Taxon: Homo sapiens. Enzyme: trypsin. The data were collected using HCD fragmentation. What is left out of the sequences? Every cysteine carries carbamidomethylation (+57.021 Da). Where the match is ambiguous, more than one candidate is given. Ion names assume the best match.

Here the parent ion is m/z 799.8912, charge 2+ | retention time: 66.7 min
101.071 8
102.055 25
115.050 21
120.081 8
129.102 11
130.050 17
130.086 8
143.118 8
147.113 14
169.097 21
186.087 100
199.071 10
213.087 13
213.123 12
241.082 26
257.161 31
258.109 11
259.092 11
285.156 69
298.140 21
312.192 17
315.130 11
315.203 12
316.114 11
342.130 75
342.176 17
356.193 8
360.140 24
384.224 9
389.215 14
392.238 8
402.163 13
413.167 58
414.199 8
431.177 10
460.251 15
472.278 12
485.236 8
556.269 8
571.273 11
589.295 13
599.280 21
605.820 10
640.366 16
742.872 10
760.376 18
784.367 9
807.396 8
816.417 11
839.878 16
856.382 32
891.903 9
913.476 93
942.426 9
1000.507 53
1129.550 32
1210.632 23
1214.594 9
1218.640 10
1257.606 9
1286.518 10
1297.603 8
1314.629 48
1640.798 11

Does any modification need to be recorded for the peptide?
Yes. To be listed: carbamylation on the N-terminus.

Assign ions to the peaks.
147.113 = y1 | 389.215 = y4 | 460.251 = y5 | 589.295 = y6 | 816.417 = y9 | 913.476 = y10 | 1000.507 = y11 | 1129.550 = y12 | 1257.606 = y13 | 1314.629 = y14 | 742.872 = y16++ | 115.050 = b1 | 186.087 = b2 | 285.156 = b3 | 342.176 = b4 | 599.280 = b6 | 129.102 = y1-H2O | 130.086 = y1-NH3 | 556.269 = y12-H2O++ | 1297.603 = y14-NH3 | 257.161 = a3 | 258.109 = int QE | 315.130 = int GQE | 356.193 = int AVGQ | 402.163 = int GQES | 414.199 = int VGQE | 101.071 = Q immonium | 102.055 = E immonium

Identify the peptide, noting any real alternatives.
1. (+43.01)-AAVGQESPGGLEAGNAK (confident, 99%)

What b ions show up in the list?
b1, b2, b3, b4 and b6.

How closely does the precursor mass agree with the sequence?
From the calculated m/z, 799.8921, an error of -1.1 ppm follows.

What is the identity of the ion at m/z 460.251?
m/z 460.251: y5, the last 5 residues (AGNAK), charge 1+.

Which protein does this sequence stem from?
Sister chromatid cohesion protein PDS5 homolog A (PDS5A, Q29RF7), residues 1299 to 1315.